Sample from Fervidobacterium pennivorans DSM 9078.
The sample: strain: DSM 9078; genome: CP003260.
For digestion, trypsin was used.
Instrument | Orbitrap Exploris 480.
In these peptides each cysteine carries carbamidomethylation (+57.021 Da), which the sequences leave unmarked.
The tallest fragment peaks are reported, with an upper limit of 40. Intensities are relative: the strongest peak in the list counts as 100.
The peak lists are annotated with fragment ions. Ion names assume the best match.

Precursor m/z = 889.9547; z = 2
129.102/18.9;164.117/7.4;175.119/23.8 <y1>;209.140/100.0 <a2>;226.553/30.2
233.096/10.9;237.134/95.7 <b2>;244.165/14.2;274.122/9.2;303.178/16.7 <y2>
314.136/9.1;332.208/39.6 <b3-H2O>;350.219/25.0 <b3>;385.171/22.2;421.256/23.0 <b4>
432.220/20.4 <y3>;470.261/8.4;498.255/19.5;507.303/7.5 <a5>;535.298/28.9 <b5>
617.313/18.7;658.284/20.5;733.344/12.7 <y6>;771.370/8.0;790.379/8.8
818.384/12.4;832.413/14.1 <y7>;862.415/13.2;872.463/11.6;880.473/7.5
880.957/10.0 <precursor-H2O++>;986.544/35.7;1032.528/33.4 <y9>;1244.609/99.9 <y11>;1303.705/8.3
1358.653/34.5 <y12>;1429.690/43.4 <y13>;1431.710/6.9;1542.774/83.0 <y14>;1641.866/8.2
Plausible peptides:
1) HVLANPDSIVSVDEQR: firm
Modifications: none | Formula: C75H123N23O27 | Error: -0.6 ppm | Intensity explained: 70% | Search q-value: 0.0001 | From protein: sucrose-phosphate synthase (Ferpe_0508, H9UAV3) | Protein positions: 449-464 | Protein's organism: Fervidobacterium pennivorans